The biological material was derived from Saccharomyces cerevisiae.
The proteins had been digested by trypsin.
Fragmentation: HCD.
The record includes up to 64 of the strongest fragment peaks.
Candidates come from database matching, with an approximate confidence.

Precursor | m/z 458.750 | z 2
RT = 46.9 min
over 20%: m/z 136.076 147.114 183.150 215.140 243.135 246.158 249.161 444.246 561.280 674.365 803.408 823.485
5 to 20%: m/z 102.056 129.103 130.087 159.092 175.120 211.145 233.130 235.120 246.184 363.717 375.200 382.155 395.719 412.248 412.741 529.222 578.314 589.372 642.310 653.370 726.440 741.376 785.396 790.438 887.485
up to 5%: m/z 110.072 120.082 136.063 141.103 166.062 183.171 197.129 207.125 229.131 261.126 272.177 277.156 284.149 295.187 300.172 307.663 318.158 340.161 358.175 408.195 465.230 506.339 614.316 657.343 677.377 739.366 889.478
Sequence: LELWEAR
Reliability: very strong, 99%
Elemental formula: C42H65N11O12
Theoretical neutral mass: 915.4814 Da
Bond coverage: 6 of 6
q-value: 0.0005
Protein match: D-lactate dehydrogenase [cytochrome] 1, mitochondrial (DLD1, P32891)
Position in protein: 430-436
Observed mass: 915.485 Da
Fragment ions: 175.120 y(1); 246.158 y(2); 375.200 y(3); 561.280 y(4); 674.365 y(5); 803.408 y(6); 243.135 b(2); 229.131 y(2)-NH3; 358.175 y(3)-NH3; 657.343 y(5)-NH3; 785.396 y(6)-H2O; 215.140 a(2); 102.056 E immonium; 159.092 W immonium